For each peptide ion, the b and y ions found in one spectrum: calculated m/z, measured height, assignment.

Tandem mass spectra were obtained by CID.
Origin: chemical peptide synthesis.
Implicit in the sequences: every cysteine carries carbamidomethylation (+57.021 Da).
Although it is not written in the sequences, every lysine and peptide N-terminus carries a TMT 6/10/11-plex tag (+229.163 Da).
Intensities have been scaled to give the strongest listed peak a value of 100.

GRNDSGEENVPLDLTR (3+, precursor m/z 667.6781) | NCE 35
-----
222.150: 2% = b_2++
276.167: 2% = y_2
279.172: 3% = b_3++
287.192: 2% = b_1
336.685: 57% = b_4++
357.711: 6% = y_6++
380.201: 4% = b_5++
389.251: 53% = y_3
408.712: 5% = b_6++
443.293: 2% = b_2
464.267: 2% = y_8++
473.233: 30% = b_7++
504.278: 8% = y_4
528.788: 3% = y_9++
537.754: 19% = b_8++
594.776: 94% = b_9++
617.362: 7% = y_5
621.820: 2% = y_11++
644.310: 100% = b_10++
672.363: 5% = b_4
692.836: 5% = b_11++
714.414: 98% = y_6
749.378: 7% = b_12++
759.395: 2% = b_5
806.892: 71% = b_13++
813.483: 9% = y_7
816.416: 1% = b_6
863.434: 11% = b_14++
913.958: 15% = b_15++
927.526: 14% = y_8
945.459: 2% = b_7
1056.568: 9% = y_9
1074.501: 2% = b_8
1188.544: 4% = b_9
1242.632: 1% = y_11
1287.613: 8% = b_10
1329.664: 15% = y_12
-----

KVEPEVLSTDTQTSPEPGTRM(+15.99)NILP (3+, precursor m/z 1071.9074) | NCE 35
-----
521.321: 6% = b_5++
570.855: 6% = b_6++
627.397: 13% = b_7++
670.913: 6% = b_8++
721.437: 3% = b_9++
778.950: 29% = b_10++
815.539: 10% = b_3
829.414: 13% = y_15++
893.504: 35% = b_12++
944.027: 42% = b_13++
980.968: 13% = y_18++
987.543: 61% = b_14++
1014.540: 32% = y_9
1036.070: 10% = b_15++
1037.510: 6% = y_19++
1041.635: 10% = b_5
1100.591: 100% = b_16++
1140.703: 3% = b_6
1177.628: 3% = b_18++
1228.152: 6% = b_19++
1240.635: 19% = y_11
1253.787: 6% = b_7
1327.667: 6% = y_12
1379.720: 3% = b_21++
1428.715: 3% = y_13
1436.742: 3% = b_22++
1441.867: 3% = b_9
1493.284: 29% = b_23++
1549.826: 6% = b_24++
1556.774: 3% = y_14
-----

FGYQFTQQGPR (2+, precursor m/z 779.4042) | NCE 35
-----
272.172: 3% = y_2
329.193: 8% = y_3
343.683: 1% = y_6++
377.239: 34% = b_1
434.260: 27% = b_2
457.252: 8% = y_4
562.778: 1% = y_9++
585.310: 14% = y_5
591.289: 1% = y_10++
597.323: 40% = b_3
686.358: 26% = y_6
725.382: 59% = b_4
833.426: 40% = y_7
872.450: 39% = b_5
961.485: 44% = y_8
973.498: 28% = b_6
1101.557: 31% = b_7
1124.548: 26% = y_9
1181.570: 100% = y_10
1229.615: 40% = b_8
1286.637: 23% = b_9
1383.689: 10% = b_10
-----

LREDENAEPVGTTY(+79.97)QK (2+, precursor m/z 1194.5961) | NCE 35
-----
376.276: 7% = y_1
499.355: 11% = b_2
504.334: 5% = y_2
628.398: 8% = b_3
701.844: 3% = y_10++
743.425: 100% = b_4
747.364: 10% = y_3
821.418: 1% = b_13++
823.387: 2% = y_12++
848.412: 9% = y_4
872.468: 23% = b_5
880.901: 1% = y_13++
942.933: 2% = b_14++
945.422: 3% = y_14++
949.459: 6% = y_5
986.510: 12% = b_6
1006.481: 33% = y_6
1023.473: 8% = y_15++
1057.548: 46% = b_7
1105.549: 26% = y_7
1186.590: 38% = b_8
1202.602: 28% = y_8
1283.643: 2% = b_9
1331.645: 3% = y_9
1382.711: 29% = b_10
1402.682: 10% = y_10
1439.733: 5% = b_11
1516.725: 9% = y_11
1540.781: 5% = b_12
1641.828: 3% = b_13
1645.767: 11% = y_12
1760.794: 2% = y_13
1884.858: 1% = b_14
-----

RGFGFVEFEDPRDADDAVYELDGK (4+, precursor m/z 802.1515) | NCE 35
-----
331.208: 1% = y_4++
376.276: 5% = y_1
433.297: 32% = y_2
477.261: 3% = y_6++
511.785: 3% = b_7++
548.324: 43% = y_3
585.319: 1% = b_8++
594.632: 2% = b_13+++
636.644: 1% = y_15+++
649.840: 2% = b_9++
656.653: 4% = b_15+++
661.408: 19% = y_4
694.995: 7% = b_16+++
707.354: 85% = b_10++
712.859: 1% = y_11++
718.674: 9% = b_17+++
728.681: 1% = y_17+++
751.697: 17% = b_18+++
755.880: 1% = b_11++
770.372: 3% = y_12++
790.451: 8% = y_5
806.052: 5% = b_19+++
848.423: 2% = y_13++
849.066: 100% = b_20+++
886.761: 24% = b_21+++
891.444: 2% = b_13++
896.949: 40% = y_14++
925.103: 69% = b_22+++
926.963: 2% = b_14++
944.110: 9% = b_23+++
953.514: 6% = y_6
954.463: 3% = y_15++
984.476: 3% = b_15++
1041.990: 2% = b_16++
1077.508: 9% = b_17++
1123.620: 4% = y_8
1127.042: 30% = b_18++
1208.574: 7% = b_19++
1238.647: 1% = y_9
1273.095: 15% = b_20++
1413.700: 5% = b_10
1415.661: 1% = b_23++
-----